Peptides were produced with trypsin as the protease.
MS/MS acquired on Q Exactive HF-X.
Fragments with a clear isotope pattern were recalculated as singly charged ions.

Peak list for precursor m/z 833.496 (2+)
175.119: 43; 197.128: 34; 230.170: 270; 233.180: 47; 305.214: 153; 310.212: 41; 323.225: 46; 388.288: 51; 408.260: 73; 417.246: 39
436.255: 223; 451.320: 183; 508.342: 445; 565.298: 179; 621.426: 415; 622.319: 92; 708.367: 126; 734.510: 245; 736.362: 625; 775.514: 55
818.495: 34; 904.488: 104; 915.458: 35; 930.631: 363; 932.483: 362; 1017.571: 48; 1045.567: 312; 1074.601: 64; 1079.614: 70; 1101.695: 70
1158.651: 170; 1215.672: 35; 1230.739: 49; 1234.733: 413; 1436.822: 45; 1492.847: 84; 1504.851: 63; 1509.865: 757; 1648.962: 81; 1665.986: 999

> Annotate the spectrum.
prec at 1665.986; b4 at 736.362; y2 at 508.342; y3 at 621.426; y6 at 930.631; b6 at 932.483; b7 at 1045.567; y4 at 734.510; b1 at 436.255; y1 at 451.320; b2 at 565.298; b8 at 1158.651; tag ion at 305.214; a4 at 708.367; a6 at 904.488; b3 at 622.319; a1 at 408.260; y8 at 1101.695; y9 at 1230.739; a7 at 1017.571; internal PVI at 310.212; b6-NH3 at 915.458; b9 at 1215.672; internal PV at 197.128

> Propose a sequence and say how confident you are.
[TMTpro]-MEGNPVILGK[TMTpro] (99%)

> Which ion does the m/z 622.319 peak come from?
The peak at m/z 622.319 comes from b3, that is, the first 3 residues (MEG), charge 1+.

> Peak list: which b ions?
b1, b2, b3, b4, b6, b7, b8 and b9.

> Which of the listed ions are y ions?
y1, y2, y3, y4, y6, y8 and y9.

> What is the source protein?
Mimecan (OGN, A0A9F2N9E9), residues 272 to 281.